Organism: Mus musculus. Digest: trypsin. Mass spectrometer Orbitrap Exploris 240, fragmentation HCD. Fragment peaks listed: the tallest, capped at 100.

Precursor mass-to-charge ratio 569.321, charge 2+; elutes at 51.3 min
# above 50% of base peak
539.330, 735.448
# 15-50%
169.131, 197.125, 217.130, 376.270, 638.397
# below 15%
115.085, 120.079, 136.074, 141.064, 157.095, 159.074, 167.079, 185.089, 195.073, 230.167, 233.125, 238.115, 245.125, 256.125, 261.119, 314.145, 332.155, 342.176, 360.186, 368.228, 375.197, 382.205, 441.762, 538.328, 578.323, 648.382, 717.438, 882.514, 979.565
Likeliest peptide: ASPFPVYK(+229.16)
Estimated probability: 0.99
PTMs: a TMT 6/10/11-plex tag on K8; Theoretical neutral mass: 1136.6433 Da; Measured neutral mass: 1136.627 Da; Order taken from the database: A1-S2
Peak identities:
- immonium F, 120.08
- immonium Y, 136.07
- b(2)-18, 141.06
- internal SP-28, 157.10
- b(2), 159.07
- internal SP-18, 167.08
- internal PV-28, 169.13
- internal SP, 185.09
- internal PV, 197.13
- internal PF-28, 217.13
- tag ion, 230.17
- b(3)-18, 238.12
- internal PF, 245.13
- b(3), 256.13
- internal SPF-18, 314.15
- internal SPF, 332.16
- internal PFP, 342.18
- internal PVY, 360.19
- y(4)^2+, 368.23
- y(1), 376.27
- y(5)^2+, 441.76
- y(2), 539.33
- y(3), 638.40
- y(4)-18, 717.44
- y(4), 735.45
- y(5), 882.51
- y(6), 979.57